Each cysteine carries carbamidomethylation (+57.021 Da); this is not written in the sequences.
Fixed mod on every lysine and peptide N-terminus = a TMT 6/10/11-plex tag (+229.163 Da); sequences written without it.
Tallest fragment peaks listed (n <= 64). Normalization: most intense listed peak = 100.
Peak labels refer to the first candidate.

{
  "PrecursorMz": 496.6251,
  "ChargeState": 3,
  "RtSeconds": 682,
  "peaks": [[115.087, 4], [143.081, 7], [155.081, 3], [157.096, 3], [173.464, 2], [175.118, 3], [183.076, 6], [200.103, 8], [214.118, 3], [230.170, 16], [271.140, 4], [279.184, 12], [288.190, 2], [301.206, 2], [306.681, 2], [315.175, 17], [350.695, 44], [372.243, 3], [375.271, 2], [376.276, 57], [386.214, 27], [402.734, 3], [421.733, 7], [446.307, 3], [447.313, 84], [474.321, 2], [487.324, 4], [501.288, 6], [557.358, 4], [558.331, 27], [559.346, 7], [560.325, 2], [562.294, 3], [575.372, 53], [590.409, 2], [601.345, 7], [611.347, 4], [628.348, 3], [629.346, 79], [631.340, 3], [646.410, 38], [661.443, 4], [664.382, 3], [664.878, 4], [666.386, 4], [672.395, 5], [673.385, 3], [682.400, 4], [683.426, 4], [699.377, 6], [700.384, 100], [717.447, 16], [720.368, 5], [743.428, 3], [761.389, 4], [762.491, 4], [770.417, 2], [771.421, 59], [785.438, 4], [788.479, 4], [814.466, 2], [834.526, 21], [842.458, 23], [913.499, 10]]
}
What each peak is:
b6 700.384
y2 447.313
b5 629.346
b7 771.421
y1 376.276
y3 575.372
y4 646.410
b8 842.458
y5 717.447
cleaved tag 230.170
b9 913.499
internal AQ 200.103
internal AA 143.081
b3 501.288
internal AA-CO 115.087
y6 788.479
y3-H2O 557.358
internal AAQ 271.140
a7 743.428
internal AAA 214.118
b2 372.243
y3 2+ 288.190
b1 301.206
a8 814.466
Rank 1: AAEGAAAAAQAK - near certain, 99%
Molecular formula: C58[13C]8H112N16[15N]2O20; Monoisotopic mass: 1486.8509 Da; Protein: ADP-ribosylglycohydrolase (CHLRE_11g477950v5, A0A2K3D8I0)

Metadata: Sample from Chlamydomonas reinhardtii. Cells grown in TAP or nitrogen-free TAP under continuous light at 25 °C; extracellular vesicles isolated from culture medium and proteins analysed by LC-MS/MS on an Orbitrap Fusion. Sample details: material: extracellular vesicles from culture medium. Digest: trypsin. Precursors were fragmented using HCD; instrument: Orbitrap Fusion.